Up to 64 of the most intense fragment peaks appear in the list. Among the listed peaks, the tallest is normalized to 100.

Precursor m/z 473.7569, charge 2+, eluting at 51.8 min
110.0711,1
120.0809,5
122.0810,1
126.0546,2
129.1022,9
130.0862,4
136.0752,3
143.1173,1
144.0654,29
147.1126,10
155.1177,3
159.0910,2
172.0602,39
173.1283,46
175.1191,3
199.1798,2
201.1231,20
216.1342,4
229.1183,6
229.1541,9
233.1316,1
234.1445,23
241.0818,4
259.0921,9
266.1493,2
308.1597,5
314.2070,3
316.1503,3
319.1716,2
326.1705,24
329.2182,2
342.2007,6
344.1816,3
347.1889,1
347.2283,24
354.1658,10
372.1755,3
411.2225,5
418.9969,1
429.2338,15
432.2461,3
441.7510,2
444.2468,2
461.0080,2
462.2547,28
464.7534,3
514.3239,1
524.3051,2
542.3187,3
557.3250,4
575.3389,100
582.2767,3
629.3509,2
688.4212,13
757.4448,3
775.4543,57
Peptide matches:
1. [Acetyl]-ESILDLSK (confidence 99%)
Modified residues: acetylation on the N-terminus; Elemental formula: C41H71N9O16; Theoretical neutral mass: 945.5019 Da; Matched intensity: 85%; Order not fixed by the main ion series: none
Ions assigned:
129.1022	y1-H2O
130.0862	y1-NH3
144.0654	a1
147.1126	y1
172.0602	b1
173.1283	internal SI-CO
201.1231	internal SI
216.1342	y2-H2O
229.1183	internal LD
234.1445	y2
241.0818	b2-H2O
259.0921	b2
314.2070	internal SIL
316.1503	internal DLS
329.2182	y3-H2O
342.2007	internal ILD
344.1816	a3
347.2283	y3
354.1658	b3-H2O
372.1755	b3
429.2338	internal SILD
444.2468	y4-H2O
462.2547	y4
464.7534	parent-H2O++
557.3250	y5-H2O
575.3389	y5
582.2767	b5-H2O
688.4212	y6
757.4448	y7-H2O
775.4543	y7

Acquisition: This sample is of Homo sapiens origin. Proteins were proteolysed with trypsin. The method of fragmentation was HCD.